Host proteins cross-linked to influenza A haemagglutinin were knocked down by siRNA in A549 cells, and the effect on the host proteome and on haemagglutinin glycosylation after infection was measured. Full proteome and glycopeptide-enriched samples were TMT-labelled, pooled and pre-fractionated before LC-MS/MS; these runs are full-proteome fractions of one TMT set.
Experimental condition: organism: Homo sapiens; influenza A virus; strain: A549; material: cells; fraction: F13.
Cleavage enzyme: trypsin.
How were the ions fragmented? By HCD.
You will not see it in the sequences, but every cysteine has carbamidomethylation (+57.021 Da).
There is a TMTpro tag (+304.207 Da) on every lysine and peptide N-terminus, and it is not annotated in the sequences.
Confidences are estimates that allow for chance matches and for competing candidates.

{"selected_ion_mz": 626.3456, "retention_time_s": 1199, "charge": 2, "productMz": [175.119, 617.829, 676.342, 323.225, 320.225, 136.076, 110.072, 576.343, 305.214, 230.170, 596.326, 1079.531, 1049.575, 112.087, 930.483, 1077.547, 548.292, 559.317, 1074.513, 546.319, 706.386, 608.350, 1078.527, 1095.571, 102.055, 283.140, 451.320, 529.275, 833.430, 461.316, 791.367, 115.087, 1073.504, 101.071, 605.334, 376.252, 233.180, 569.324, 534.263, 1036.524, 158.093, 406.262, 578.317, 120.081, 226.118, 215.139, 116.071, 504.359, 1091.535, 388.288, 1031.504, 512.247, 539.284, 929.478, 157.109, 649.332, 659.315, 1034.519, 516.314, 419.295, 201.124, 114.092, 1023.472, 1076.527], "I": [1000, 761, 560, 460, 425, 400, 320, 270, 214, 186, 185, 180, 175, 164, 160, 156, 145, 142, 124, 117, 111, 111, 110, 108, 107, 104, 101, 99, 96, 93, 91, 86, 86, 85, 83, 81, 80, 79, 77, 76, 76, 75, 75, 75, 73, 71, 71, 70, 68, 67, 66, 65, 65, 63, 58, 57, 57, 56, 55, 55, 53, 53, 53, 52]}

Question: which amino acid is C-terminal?
The residue is arginine (R).

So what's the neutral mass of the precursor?
Subtract 1.00728 from the m/z and multiply the result by 2: 1250.677 Da.

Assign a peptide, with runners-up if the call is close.
#1 RDFPQER | 95%

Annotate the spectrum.
101.071 -> Q immonium, 102.055 -> E immonium, 112.087 -> R-NH3 immonium, 120.081 -> F immonium, 157.109 -> y(1)-H2O, 158.093 -> y(1)-NH3, 175.119 -> y(1), 305.214 -> tag ion, 461.316 -> b(1), 512.247 -> y(4)-NH3, 529.275 -> y(4), 539.284 -> b(6) 2+, 559.317 -> b(2)-NH3, 576.343 -> b(2), 617.829 -> parent-NH3 2+, 659.315 -> y(5)-NH3, 676.342 -> y(5), 706.386 -> b(3)-NH3, 791.367 -> y(6)

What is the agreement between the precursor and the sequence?
Theory gives m/z 626.3419; the error is then +5.9 ppm.

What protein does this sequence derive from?
CCR4-NOT transcription complex subunit 1 (CNOT1, A5YKK6, Homo sapiens), residues 212 to 218.